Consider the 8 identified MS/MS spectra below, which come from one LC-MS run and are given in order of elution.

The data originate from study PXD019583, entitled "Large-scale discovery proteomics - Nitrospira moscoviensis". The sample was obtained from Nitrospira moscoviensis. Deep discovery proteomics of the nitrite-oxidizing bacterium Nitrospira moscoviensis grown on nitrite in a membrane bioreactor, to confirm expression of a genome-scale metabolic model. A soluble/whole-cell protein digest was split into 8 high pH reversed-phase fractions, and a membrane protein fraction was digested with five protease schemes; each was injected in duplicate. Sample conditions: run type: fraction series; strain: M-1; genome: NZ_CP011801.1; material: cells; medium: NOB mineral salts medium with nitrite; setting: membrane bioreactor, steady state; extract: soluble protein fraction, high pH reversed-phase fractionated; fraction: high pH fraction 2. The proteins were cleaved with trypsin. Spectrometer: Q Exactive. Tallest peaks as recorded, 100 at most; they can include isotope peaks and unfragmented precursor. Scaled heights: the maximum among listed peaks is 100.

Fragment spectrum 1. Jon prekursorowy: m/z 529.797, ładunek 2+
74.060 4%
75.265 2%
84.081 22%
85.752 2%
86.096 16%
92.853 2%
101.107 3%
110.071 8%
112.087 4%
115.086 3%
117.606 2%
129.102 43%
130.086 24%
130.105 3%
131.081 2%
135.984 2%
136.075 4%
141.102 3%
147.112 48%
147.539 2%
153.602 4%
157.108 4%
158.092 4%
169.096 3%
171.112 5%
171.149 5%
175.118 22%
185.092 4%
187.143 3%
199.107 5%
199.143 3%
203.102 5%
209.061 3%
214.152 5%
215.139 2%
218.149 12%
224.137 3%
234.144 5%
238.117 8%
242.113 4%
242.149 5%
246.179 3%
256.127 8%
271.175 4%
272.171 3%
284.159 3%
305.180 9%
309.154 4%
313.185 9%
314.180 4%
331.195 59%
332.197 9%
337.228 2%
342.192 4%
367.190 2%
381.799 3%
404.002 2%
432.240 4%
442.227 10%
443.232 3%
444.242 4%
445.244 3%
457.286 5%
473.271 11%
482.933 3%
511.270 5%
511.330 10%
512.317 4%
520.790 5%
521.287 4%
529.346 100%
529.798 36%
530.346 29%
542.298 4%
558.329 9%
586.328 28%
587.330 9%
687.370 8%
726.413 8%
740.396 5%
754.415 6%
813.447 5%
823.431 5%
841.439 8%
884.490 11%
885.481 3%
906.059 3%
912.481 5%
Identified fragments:
ion	m/z
y1	147.112
y2	218.149
y3	305.180
y5	473.271
b5	586.328
b6++	342.192
b7	754.415
b8	841.439
b9	912.481
y1-H2O	129.102
y1-NH3	130.086
y9-H2O	884.490
b8-H2O	823.431
a5	558.329
a8	813.447
prec-H2O++	520.790
prec++	529.798
internal-PAS-H2O	238.117
internal-PAS	256.127
T immonium	74.060
K-NH3 immonium	84.081
L/I immonium	86.096
K immonium	101.107
R-NH3 immonium	112.087
y1-H2O isotope	130.105
prec-H2O++ isotope	521.287
b5 isotope	587.330
Likeliest peptide: RNTTIPASAK
Assignment confidence: very high
Also possible: nothing close
Molecular formula: C44H79N15O15
Share of listed intensity explained: 44%
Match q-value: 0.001
Neutral mass: 1057.579 Da

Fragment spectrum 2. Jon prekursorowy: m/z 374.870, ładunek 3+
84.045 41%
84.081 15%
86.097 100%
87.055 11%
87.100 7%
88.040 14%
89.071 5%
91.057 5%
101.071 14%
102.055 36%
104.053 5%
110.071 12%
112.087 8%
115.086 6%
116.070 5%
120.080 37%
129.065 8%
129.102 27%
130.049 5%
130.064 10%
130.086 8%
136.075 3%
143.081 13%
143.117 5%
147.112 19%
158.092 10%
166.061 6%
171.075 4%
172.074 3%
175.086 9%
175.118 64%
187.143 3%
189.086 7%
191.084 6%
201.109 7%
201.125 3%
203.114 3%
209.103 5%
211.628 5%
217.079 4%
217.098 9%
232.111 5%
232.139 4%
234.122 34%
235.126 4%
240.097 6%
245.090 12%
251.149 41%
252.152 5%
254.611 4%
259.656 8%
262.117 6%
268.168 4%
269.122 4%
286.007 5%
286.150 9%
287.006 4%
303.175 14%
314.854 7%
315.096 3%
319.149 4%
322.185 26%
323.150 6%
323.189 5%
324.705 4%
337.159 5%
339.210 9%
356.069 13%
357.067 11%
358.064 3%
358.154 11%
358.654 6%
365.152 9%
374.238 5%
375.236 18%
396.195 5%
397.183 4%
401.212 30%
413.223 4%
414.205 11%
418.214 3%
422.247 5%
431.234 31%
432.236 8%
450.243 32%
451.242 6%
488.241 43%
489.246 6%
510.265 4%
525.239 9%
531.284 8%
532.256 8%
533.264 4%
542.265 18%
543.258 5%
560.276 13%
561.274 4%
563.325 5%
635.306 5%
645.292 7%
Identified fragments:
ion	m/z
y1	175.118
y2	303.175
y3	431.234
y4	560.276
y6++	401.212
b2	251.149
b3	322.185
b4	450.243
b5	563.325
y1-NH3	158.092
y2-NH3	286.150
y3-H2O	413.223
y3-NH3	414.205
y4-H2O	542.265
a4	422.247
internal-HAQ	337.159
E-H2O immonium	84.045
L/I immonium	86.097
Q immonium	101.071
E immonium	102.055
H immonium	110.071
R-NH3 immonium	112.087
L/I immonium isotope	87.100
b2 isotope	252.152
b3 isotope	323.189
y3 isotope	432.236
b4 isotope	451.242
y4 isotope	561.274
Likeliest peptide: LHAQIEQQR
Assignment confidence: very high
Also possible: nothing close
Molecular formula: C47H79N17O15
Share of listed intensity explained: 49%
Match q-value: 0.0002
Neutral mass: 1121.588 Da

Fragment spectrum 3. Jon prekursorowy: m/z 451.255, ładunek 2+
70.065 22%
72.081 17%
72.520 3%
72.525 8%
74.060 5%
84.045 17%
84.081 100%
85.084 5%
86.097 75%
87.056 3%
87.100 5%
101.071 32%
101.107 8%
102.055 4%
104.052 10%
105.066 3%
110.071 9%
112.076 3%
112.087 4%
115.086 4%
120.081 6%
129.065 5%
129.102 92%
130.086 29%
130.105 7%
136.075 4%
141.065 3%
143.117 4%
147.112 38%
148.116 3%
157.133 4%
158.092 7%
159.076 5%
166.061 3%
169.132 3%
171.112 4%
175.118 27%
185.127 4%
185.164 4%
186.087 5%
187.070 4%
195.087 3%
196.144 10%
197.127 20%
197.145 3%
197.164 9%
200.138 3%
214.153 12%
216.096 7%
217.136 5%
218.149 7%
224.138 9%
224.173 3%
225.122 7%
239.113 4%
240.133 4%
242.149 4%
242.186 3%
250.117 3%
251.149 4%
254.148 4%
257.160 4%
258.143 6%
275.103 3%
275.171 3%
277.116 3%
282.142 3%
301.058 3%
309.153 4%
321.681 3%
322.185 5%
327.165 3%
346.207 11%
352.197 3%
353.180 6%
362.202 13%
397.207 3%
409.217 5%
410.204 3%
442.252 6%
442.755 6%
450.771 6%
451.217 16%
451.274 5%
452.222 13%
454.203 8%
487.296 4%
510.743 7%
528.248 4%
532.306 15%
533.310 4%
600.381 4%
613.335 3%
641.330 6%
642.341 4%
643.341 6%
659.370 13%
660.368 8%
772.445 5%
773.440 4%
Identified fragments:
ion	m/z
y1	147.112
y2	275.171
y3	362.202
y5	532.306
b2	242.149
y1-H2O	129.102
y1-NH3	130.086
y2-H2O	257.160
y2-NH3	258.143
y6-NH3	643.341
y6-H2O++	321.681
b2-H2O	224.138
b2-NH3	225.122
b3-H2O	352.197
b3-NH3	353.180
b4-H2O	409.217
b4-NH3	410.204
a1	101.071
a2	214.153
prec-H2O++	442.252
Q-NH3 immonium	84.045
K-NH3 immonium	84.081
L/I immonium	86.097
K immonium	101.107
K-NH3 immonium isotope	85.084
L/I immonium isotope	87.100
y1-H2O isotope	130.105
y1 isotope	148.116
prec-H2O++ isotope	442.755
y5 isotope	533.310
Likeliest peptide: QLQGISQK
Assignment confidence: very high
Also possible: nothing close
Molecular formula: C38H68N12O13
Share of listed intensity explained: 55%
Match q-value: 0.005
Neutral mass: 900.495 Da

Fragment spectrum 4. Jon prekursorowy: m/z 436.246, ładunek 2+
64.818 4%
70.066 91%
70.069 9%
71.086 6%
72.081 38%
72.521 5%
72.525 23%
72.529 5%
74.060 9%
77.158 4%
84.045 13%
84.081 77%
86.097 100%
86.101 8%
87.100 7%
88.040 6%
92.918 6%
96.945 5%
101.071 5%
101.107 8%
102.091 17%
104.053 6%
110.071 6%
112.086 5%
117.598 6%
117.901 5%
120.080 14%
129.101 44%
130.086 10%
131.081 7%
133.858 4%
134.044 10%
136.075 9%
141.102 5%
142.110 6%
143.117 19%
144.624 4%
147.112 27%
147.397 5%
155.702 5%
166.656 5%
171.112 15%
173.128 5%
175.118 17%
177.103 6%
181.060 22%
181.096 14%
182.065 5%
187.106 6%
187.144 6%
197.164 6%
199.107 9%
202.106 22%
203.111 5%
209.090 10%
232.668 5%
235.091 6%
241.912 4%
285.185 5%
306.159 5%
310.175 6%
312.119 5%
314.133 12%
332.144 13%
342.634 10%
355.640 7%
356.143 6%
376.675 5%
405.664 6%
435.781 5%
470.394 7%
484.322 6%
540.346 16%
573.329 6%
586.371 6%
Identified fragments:
ion	m/z
y1	134.044
y2	235.091
y3	332.144
b5	540.346
y3-H2O	314.133
a1	101.107
P immonium	70.066
T immonium	74.060
Q-NH3 immonium	84.045
K-NH3 immonium	84.081
L/I immonium	86.097
D immonium	88.040
Q immonium	101.071
L/I immonium isotope	87.100
Likeliest peptide: KQLGLPTD
Assignment confidence: high
Also possible: nothing close
Molecular formula: C38H66N10O13
Share of listed intensity explained: 40%
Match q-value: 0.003
Neutral mass: 870.477 Da

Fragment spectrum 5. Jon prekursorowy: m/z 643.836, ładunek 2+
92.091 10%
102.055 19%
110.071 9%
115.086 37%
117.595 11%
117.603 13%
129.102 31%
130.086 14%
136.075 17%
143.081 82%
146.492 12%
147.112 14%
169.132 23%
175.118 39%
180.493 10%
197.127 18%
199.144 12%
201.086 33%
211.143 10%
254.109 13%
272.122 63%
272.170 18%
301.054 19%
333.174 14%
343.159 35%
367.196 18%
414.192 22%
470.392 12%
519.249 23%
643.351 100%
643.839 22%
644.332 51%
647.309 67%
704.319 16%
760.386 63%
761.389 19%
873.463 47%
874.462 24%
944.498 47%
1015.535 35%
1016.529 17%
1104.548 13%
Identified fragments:
ion	m/z
y1	175.118
y4	519.249
y5	647.309
y6	760.386
y7	873.463
y8	944.498
y9	1015.535
b2	143.081
b3	272.122
b4	343.159
b5	414.192
b3-H2O	254.109
a2	115.086
internal-AE	201.086
E immonium	102.055
y6 isotope	761.389
y7 isotope	874.462
y9 isotope	1016.529
Likeliest peptide: AAEAALLQSQER
Assignment confidence: very high
Also possible: nothing close
Molecular formula: C53H91N17O20
Share of listed intensity explained: 58%
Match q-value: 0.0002
Neutral mass: 1285.657 Da

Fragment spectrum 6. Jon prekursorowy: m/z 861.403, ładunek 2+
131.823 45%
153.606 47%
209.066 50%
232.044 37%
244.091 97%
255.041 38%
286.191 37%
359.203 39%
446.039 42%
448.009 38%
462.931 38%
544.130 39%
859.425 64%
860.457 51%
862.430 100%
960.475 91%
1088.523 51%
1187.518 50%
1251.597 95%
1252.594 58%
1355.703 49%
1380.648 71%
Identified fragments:
ion	m/z
y3	359.203
y8	859.425
y9	960.475
y10	1088.523
y11	1251.597
b3	244.091
y11 isotope	1252.594
Likeliest peptide: GDAVQYQTSEGQVSPR
Assignment confidence: high
Also possible: nothing close
Molecular formula: C71H112N22O28
Share of listed intensity explained: 40%
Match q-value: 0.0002
Neutral mass: 1720.791 Da

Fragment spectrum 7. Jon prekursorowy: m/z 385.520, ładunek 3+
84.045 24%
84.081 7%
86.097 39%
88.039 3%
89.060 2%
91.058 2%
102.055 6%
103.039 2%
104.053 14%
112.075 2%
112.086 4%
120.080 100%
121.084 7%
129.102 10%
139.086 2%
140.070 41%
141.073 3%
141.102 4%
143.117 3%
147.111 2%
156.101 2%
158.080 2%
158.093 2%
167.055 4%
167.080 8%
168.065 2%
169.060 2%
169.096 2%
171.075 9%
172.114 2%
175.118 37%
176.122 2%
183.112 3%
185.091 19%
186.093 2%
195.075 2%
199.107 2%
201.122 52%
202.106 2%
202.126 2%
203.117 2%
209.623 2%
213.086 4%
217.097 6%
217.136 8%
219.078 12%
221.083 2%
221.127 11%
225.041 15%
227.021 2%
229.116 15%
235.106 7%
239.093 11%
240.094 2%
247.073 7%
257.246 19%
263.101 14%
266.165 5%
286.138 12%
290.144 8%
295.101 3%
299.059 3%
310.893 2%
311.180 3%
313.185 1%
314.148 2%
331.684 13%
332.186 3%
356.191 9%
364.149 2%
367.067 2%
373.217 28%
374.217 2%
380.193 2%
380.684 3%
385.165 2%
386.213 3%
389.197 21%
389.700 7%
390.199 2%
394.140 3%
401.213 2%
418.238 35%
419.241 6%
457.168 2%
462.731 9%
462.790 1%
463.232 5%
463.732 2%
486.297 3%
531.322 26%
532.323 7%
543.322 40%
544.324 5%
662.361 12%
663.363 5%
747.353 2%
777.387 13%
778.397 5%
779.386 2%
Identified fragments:
ion	m/z
y1	175.118
y2	290.144
y3	418.238
y3++	209.623
y4	531.322
y4++	266.165
y5	662.361
y5++	331.684
y6	777.387
y6++	389.197
y7++	462.731
y1-NH3	158.093
y3-NH3	401.213
y6-H2O++	380.193
y6-NH3++	380.684
b2-H2O	213.086
a1	102.055
internal-DM-CO	219.078
internal-FD-CO	235.106
internal-DM	247.073
internal-FD	263.101
internal-TFD	364.149
internal-FDM	394.140
E-H2O immonium	84.045
K-NH3 immonium	84.081
L/I immonium	86.097
D immonium	88.039
M immonium	104.053
R-NH3 immonium	112.086
F immonium	120.080
F immonium isotope	121.084
y1 isotope	176.122
y5++ isotope	332.186
y6++ isotope	389.700
y6++ 2nd isotope	390.199
y3 isotope	419.241
y7++ isotope	463.232
y7++ 2nd isotope	463.732
y4 isotope	532.323
y5 isotope	663.363
y6 isotope	778.397
Likeliest peptide: ETFDMIKDR
Assignment confidence: very high
Also possible: nothing close
Molecular formula: C49H79N13O17S
Share of listed intensity explained: 54%
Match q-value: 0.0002
Neutral mass: 1153.538 Da

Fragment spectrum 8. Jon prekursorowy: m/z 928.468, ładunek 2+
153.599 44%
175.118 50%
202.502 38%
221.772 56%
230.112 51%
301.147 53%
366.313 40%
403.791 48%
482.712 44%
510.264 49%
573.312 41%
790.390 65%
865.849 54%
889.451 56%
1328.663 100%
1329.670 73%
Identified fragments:
ion	m/z
y7	790.390
y8	889.451
y13	1328.663
b2	230.112
b3	301.147
b5-H2O	510.264
y13 isotope	1329.670
Likeliest peptide: QTAVQPDGAVVTEEANVK
Assignment confidence: high
Also possible: nothing close
Molecular formula: C78H130N22O30
Share of listed intensity explained: 52%
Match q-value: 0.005
Neutral mass: 1854.921 Da